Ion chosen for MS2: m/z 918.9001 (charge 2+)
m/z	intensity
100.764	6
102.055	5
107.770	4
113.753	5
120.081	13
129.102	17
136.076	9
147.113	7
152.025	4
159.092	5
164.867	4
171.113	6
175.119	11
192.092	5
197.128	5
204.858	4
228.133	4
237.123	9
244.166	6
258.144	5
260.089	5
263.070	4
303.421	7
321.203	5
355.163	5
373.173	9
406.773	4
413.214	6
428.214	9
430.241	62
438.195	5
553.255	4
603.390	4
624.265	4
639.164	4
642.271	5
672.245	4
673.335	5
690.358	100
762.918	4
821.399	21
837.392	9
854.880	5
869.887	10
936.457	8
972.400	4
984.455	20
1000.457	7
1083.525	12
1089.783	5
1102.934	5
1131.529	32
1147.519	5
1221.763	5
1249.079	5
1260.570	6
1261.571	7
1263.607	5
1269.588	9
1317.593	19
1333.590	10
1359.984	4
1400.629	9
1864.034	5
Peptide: LGSDM(+15.99)GEFYMPYPGTR, probability 0.99
PTMs: oxidation on M5
Elemental formula: C81H117N19O26S2
Theoretical neutral mass: 1835.7859 Da
Precursor mass error: -0.1 ppm
Explained intensity: 59%
Backbone bonds with an ion: 11 of 15
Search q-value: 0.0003
Organism: Mycobacterium tuberculosis
Order not shown by the fragments: L1-G2, P11-Y12, P13-T15
What each peak is:
102.055 Imm-E
120.081 Imm-F
136.076 Imm-Y
171.113 b2+
175.119 y1+
258.144 b3+
260.089 internal GSD
263.070 internal DM(+15.99)
355.163 b4-H2O+
373.173 b4+
413.214 y4-NH3+
430.241 y4+
642.271 b7-CH4SO+
673.335 y6-NH3+
690.358 y6+
821.399 y7+
984.455 y8+
1131.529 y9+
1260.570 y10+
1261.571 y10+ isotope
1317.593 y11+
1400.629 y12-CH4SO+

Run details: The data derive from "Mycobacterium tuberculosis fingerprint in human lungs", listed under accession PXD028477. Species in the dataset: Homo sapiens and Mycobacterium tuberculosis H37Rv. Experimental condition: material: exhaled breath condensate; extract: total protein, trypsin digest. Proteins were proteolysed with trypsin. Instrument for these spectra: Q Exactive HF-X.